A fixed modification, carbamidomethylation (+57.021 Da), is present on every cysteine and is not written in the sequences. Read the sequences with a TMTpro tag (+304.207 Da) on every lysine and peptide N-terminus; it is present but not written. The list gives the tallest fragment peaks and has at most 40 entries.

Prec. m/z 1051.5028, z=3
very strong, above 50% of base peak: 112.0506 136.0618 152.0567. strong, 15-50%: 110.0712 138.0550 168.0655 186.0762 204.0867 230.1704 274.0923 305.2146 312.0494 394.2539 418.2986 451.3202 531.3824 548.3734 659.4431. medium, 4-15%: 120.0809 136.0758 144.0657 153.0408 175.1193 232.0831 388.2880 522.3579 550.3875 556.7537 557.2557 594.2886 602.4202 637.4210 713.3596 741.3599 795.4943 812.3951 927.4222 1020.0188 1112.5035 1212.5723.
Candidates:
1. CEFADQGVYVCDAHDAQSSASVK	0.90
Calculated monoisotopic mass: 3151.4836 Da; Precursor error: +0.9 ppm; Intensity explained: 21%; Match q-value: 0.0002
Annotated peaks:
451.3202,y1
550.3875,y2
637.4210,y3
795.4943,y5
594.2886,b2
741.3599,b3
812.3951,b4
927.4222,b5
1112.5035,b7
713.3596,a3
110.0712,H immonium
120.0809,F immonium
136.0758,Y immonium
305.2146,cleaved tag

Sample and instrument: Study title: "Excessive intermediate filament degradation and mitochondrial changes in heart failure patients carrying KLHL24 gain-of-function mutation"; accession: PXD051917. Sample origin: Homo sapiens. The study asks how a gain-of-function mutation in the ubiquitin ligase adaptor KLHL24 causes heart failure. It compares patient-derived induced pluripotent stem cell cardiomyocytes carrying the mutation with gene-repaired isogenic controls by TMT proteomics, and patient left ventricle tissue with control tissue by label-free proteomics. The peptides result from digestion with trypsin. MS2 spectra: HCD, acquired on Orbitrap Exploris 480.